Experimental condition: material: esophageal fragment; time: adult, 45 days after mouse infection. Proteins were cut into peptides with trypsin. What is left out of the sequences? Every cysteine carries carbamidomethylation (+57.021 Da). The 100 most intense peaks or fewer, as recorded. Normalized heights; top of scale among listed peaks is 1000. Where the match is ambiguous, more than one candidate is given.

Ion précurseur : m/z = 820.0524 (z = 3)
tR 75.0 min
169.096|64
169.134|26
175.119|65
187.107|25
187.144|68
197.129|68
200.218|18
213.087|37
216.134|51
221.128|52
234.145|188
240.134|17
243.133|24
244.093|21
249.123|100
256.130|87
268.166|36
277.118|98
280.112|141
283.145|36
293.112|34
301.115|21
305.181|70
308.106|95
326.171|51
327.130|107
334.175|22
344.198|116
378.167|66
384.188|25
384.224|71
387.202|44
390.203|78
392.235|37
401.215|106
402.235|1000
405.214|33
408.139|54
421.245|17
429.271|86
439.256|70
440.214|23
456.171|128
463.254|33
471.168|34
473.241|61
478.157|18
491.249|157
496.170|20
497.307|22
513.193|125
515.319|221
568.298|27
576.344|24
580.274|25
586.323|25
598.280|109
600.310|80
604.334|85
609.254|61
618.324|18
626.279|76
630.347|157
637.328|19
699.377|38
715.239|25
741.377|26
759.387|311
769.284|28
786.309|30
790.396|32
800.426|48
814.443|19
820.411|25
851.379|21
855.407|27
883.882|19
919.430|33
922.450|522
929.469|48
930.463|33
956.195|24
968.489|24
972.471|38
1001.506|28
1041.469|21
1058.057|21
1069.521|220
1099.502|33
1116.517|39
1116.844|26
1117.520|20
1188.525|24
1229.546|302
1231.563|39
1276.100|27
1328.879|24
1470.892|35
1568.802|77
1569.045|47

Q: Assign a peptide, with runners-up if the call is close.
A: LTFELPDNEGICFYEDLPASK
Reliability: very high, 99%

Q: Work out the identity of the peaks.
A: 169.096 -> internal PA | 187.144 -> a2 | 197.129 -> b2-H2O | 213.087 -> internal PD | 216.134 -> y2-H2O | 221.128 -> internal TF-CO | 234.145 -> y2 | 243.133 -> internal EL | 244.093 -> internal NE | 249.123 -> internal TF | 256.130 -> internal PAS | 277.118 -> internal FE | 280.112 -> internal CF-CO | 293.112 -> internal YE | 301.115 -> internal NEG | 305.181 -> y3 | 308.106 -> internal CF | 326.171 -> internal LPD | 327.130 -> internal PDN | 344.198 -> b3-H2O | 378.167 -> internal TFE | 384.224 -> y4-H2O | 390.203 -> internal FEL | 402.235 -> y4 | 408.139 -> internal YED | 440.214 -> internal LPDN | 456.171 -> internal PDNE | 463.254 -> a4 | 471.168 -> internal CFY | 473.241 -> b4-H2O | 491.249 -> b4 | 497.307 -> y5-H2O | 513.193 -> internal PDNEG | 515.319 -> y5 | 586.323 -> b5-H2O | 604.334 -> b5 | 626.279 -> internal PDNEGI | 630.347 -> y6 | 741.377 -> y7-H2O | 759.387 -> y7 | 922.450 -> y8 | 1069.521 -> y9 | 1099.502 -> b10-NH3 | 1116.517 -> b10 | 1117.520 -> b10 iso1 | 1229.546 -> y10

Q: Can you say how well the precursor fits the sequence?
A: Expected m/z 820.0543; deviation -2.3 ppm.

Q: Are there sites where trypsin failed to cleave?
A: Missed sites: 0.